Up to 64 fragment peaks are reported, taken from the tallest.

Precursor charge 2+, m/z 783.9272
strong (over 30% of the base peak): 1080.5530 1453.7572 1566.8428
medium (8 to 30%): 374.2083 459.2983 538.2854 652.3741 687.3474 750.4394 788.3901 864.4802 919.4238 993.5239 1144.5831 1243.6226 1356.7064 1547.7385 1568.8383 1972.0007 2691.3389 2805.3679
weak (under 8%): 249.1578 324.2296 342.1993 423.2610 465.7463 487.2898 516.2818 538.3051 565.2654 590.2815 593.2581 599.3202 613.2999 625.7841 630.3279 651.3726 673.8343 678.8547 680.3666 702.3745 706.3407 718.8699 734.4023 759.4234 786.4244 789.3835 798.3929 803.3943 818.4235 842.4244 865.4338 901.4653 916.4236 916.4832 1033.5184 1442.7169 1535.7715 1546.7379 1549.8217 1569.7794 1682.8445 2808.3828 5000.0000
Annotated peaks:
| m/z | ion |
|---|---|
| 324.2296 | b3 |
| 342.1993 | int(IDI) |
| 374.2083 | int(PIY) |
| 423.2610 | y3 |
| 459.2983 | a4 |
| 487.2898 | b4 |
| 538.2854 | y4 |
| 590.2815 | int(PIYSE) |
| 613.2999 | y10-H2O++ |
| 651.3726 | y5 |
| 678.8547 | y11++ |
| 718.8699 | y12-NH3++ |
| 750.4394 | y6 |
| 864.4802 | y7 |
| 916.4832 | b8 |
| 993.5239 | y8 |
| 1080.5530 | y9 |
| 1144.5831 | b10 |
| 1243.6226 | y10 |
| 1356.7064 | y11 |
| 1453.7572 | y12 |
| 1566.8428 | prec |
Peptide call: LPIYSENVIDIYK - almost certain
PTMs: none
Molecular formula: C74H115N15O22
Calculated mass: 1565.8341 Da
Error: +3.7 ppm
Bond coverage: 10 of 12
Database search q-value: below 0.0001
Neutral mass: 1565.840 Da
Order taken from the database: I11-K13

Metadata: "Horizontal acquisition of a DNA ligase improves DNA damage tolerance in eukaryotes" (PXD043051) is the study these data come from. Source species: Adineta vaga. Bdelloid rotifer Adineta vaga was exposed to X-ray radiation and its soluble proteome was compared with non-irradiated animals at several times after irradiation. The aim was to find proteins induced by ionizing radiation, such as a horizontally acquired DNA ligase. Sample details: material: whole animal soluble protein extract. The proteins were cleaved with trypsin. Instrument for these spectra: timsTOF Pro.